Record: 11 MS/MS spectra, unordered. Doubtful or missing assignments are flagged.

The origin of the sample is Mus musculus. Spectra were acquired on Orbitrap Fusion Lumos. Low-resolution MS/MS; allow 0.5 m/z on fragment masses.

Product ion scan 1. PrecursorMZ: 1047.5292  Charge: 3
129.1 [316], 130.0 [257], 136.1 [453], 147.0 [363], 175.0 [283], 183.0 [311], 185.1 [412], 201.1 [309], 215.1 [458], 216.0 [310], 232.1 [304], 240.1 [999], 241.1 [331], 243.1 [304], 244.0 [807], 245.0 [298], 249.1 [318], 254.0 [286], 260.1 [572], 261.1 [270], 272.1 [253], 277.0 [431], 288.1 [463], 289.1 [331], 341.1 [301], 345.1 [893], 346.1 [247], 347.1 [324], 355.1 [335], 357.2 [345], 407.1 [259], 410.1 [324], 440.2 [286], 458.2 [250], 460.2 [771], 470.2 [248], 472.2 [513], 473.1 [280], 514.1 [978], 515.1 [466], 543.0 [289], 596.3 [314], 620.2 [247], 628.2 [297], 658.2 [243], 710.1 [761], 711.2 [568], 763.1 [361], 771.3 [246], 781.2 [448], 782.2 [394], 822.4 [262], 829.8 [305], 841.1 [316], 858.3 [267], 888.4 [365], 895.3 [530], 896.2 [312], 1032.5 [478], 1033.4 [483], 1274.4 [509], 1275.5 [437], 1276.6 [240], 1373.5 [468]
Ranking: unknown

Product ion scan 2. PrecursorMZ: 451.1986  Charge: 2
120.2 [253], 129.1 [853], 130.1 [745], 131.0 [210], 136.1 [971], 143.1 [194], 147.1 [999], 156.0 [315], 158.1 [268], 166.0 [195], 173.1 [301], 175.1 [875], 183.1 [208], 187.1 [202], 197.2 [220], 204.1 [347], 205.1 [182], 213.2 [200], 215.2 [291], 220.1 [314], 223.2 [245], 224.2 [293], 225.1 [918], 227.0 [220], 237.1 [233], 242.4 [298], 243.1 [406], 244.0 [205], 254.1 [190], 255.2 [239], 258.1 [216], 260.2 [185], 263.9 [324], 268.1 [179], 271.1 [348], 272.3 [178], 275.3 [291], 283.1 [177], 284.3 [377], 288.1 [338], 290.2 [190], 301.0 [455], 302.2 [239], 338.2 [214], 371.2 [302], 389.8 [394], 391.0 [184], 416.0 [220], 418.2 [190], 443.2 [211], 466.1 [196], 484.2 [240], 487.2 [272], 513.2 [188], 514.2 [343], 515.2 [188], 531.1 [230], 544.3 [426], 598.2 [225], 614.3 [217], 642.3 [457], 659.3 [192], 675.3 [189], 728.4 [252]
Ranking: none found

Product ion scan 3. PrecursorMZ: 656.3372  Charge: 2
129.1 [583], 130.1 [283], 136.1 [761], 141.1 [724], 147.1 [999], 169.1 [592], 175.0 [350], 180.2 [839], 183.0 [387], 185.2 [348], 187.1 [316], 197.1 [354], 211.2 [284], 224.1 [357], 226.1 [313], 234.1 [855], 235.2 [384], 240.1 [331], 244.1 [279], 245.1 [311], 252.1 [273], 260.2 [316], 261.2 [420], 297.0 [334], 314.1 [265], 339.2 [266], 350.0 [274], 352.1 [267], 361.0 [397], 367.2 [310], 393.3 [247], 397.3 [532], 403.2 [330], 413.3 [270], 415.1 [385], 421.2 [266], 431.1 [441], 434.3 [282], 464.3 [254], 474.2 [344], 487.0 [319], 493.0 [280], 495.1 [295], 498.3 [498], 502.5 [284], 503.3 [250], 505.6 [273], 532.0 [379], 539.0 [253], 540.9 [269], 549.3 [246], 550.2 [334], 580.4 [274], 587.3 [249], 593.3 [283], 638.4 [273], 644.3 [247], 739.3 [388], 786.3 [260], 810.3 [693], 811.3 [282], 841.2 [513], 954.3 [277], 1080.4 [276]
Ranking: {"RFVAGALGPT[Phospho]NK selected as M+1": 0.95}
Theoretical neutral mass: 1309.6544 Da
Source protein: Methionine synthase (Mtr, A6H5Y3)
Residues: 127-138
Protein's organism: Mus musculus
Assigned peaks: 147.1 -> y1+; 810.3 -> y9-H3PO4+; 129.1 -> a1+ or y1-H2O+; 498.3 -> y5-H3PO4+; 261.2 -> y2+; 739.3 -> y8-H3PO4+; 474.2 -> b4+; 403.2 -> b3+; 811.3 -> y9-H3PO4+ isotope; 244.1 -> y2-NH3+; 539.0 -> y4+

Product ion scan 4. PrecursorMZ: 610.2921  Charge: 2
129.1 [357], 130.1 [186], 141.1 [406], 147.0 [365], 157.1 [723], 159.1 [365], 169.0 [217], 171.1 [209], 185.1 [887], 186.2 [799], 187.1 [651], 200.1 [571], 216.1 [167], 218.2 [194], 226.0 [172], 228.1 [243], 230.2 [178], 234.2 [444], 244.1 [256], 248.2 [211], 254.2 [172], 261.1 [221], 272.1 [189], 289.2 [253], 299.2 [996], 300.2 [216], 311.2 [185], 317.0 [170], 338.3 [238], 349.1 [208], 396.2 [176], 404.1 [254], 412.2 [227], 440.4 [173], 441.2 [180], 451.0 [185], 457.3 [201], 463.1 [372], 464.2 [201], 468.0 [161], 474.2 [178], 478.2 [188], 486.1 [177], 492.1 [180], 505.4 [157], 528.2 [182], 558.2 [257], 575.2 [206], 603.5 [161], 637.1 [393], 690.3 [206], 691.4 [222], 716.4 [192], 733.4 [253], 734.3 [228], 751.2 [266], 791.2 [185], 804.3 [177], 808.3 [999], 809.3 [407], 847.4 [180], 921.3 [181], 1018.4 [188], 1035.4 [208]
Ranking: {"AVQLS[Phospho]ILT[Phospho]SK": 0.75, "AVQLS[Phospho]ILTS[Phospho]K": 0.25}
Localization is not certain.
Assigned peaks, taking the likeliest candidate: 808.3 -> y6+; 299.2 -> b3+; 234.2 -> y2+; 809.3 -> y6+ isotope; 147.0 -> y1+; 129.1 -> y1-H2O+; 412.2 -> b4+; 171.1 -> b2+; 791.2 -> y6-NH3+; 528.2 -> y4+; 921.3 -> y7+; 317.0 -> y3-H3PO4+; 216.1 -> y2-H2O+

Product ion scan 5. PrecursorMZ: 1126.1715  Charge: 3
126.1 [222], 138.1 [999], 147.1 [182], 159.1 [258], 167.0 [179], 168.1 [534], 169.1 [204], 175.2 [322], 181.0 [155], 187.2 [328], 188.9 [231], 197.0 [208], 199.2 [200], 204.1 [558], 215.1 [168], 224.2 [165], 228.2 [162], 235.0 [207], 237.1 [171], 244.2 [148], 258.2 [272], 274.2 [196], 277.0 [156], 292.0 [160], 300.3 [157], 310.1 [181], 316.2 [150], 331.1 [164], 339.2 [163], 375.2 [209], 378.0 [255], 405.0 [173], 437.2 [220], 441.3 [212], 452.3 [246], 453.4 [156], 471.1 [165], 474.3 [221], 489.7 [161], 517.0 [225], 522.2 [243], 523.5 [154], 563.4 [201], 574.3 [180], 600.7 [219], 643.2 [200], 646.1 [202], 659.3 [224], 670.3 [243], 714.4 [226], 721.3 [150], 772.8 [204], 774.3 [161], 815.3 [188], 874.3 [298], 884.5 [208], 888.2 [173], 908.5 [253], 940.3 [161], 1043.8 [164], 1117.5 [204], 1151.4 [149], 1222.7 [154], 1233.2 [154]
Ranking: no confident match

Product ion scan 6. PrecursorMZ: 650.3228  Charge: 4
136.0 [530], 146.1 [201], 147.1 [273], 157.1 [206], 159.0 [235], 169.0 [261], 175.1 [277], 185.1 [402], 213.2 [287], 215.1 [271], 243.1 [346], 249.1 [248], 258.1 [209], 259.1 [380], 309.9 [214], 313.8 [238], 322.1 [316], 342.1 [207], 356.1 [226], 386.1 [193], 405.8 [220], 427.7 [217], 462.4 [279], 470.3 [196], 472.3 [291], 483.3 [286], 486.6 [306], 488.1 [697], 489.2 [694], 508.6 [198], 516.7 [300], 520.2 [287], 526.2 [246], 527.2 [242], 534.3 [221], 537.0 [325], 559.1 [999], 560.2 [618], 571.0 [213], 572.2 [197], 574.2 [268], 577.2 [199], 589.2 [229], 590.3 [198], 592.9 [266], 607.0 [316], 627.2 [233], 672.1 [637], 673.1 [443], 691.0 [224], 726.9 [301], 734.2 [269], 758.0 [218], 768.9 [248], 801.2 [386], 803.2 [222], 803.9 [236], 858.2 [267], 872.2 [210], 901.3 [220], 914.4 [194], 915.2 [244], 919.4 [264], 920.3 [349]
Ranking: {"TLCKLAVIQY[Phospho]SLDQSCLPHDIR selected as M+2": 0.25, "TLCKLAVIQYS[Phospho]LDQSCLPHDIR selected as M+2": 0.10, "TLCKLAVIQYSLDQS[Phospho]CLPHDIR selected as M+2": 0.05, "anything else": 0.60}
Localization is not certain.
Assigned peaks, taking the likeliest candidate: 559.1 -> b5+; 175.1 -> y1+; 215.1 -> b2+; 157.1 -> y1-H2O+

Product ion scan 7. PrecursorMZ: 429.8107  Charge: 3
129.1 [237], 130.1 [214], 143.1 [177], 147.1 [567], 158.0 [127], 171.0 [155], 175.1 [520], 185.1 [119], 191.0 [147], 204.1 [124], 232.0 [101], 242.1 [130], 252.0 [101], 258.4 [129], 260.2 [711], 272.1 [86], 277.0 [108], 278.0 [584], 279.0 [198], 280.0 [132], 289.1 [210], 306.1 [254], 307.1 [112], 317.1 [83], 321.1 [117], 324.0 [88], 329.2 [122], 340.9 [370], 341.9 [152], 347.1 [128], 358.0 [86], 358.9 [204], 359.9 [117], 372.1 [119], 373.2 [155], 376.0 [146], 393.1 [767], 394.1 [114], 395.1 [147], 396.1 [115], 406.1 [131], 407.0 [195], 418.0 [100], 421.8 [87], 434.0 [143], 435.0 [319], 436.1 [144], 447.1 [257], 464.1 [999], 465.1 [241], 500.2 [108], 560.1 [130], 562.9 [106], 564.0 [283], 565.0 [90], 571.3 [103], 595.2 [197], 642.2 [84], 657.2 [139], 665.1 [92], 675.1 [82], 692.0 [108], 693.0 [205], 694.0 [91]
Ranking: none found

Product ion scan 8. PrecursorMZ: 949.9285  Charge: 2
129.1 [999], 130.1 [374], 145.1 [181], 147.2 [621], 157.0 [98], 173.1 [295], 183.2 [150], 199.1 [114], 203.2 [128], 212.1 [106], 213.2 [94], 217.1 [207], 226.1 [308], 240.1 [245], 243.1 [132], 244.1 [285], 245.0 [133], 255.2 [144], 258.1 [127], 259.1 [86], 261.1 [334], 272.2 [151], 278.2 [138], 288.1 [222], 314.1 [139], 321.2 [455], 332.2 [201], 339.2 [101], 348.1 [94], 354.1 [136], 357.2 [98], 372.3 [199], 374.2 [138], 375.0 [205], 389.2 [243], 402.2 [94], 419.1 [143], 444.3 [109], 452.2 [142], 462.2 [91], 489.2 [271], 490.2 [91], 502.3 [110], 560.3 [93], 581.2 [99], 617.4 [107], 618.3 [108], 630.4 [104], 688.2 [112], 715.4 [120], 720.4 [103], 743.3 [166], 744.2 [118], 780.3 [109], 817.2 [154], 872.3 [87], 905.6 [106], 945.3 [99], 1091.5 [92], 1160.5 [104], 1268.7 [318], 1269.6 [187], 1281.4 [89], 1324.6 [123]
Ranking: not identified

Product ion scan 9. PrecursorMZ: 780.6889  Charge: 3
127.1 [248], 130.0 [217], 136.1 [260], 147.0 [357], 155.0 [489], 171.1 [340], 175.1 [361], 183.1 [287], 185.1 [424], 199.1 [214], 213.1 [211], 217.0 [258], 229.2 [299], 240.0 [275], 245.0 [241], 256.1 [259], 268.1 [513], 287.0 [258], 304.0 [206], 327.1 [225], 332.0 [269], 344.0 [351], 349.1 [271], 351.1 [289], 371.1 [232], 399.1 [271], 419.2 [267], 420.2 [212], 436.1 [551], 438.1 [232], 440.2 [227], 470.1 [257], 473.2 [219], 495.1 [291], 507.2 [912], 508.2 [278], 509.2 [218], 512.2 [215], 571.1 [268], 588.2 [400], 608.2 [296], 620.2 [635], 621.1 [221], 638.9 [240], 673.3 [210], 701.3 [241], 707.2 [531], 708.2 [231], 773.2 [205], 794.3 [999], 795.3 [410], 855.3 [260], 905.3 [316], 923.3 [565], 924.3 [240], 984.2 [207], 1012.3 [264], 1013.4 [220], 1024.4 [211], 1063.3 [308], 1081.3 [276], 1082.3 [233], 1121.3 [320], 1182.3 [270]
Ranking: no confident match

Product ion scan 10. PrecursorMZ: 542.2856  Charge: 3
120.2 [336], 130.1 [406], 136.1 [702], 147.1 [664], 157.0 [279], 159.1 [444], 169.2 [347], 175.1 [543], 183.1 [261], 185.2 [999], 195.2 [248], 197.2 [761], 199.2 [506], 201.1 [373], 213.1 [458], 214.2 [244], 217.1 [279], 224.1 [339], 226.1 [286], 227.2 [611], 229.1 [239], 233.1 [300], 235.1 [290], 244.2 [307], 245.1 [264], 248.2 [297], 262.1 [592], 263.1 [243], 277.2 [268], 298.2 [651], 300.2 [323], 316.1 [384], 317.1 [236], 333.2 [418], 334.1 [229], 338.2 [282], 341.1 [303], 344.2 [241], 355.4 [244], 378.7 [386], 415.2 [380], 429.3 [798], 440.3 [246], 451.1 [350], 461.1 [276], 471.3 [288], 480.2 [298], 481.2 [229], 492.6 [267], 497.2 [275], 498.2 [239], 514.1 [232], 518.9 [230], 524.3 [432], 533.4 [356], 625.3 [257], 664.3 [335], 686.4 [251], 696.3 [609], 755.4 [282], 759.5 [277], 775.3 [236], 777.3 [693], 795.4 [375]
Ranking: {"N[Deamidated]T[Phospho]ELKTLLAIGGWK": 0.55, "SPGVRPSNPRPGTM[Oxidation]R": 0.15, "anything else": 0.30}
Assigned peaks, taking the likeliest candidate: 429.3 -> y8++; 147.1 -> y1+; 159.1 -> immonium W; 333.2 -> y2+; 533.4 -> b9++; 480.2 -> y9++; 755.4 -> y13++

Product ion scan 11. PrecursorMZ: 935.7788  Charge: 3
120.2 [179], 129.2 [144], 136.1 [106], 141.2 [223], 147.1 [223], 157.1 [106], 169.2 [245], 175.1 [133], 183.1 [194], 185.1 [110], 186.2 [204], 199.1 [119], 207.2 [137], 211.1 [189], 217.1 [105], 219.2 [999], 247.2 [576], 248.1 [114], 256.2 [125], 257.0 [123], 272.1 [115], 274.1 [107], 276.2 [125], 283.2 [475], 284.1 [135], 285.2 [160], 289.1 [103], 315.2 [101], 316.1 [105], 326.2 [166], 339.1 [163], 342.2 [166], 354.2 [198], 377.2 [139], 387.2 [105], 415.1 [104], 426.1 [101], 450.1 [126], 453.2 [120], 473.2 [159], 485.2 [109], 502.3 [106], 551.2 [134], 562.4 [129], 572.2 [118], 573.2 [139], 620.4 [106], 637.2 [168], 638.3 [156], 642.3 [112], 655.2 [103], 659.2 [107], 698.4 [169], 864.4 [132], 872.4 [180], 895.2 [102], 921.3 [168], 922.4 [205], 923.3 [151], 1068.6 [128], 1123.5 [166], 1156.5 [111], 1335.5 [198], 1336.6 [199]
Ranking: unknown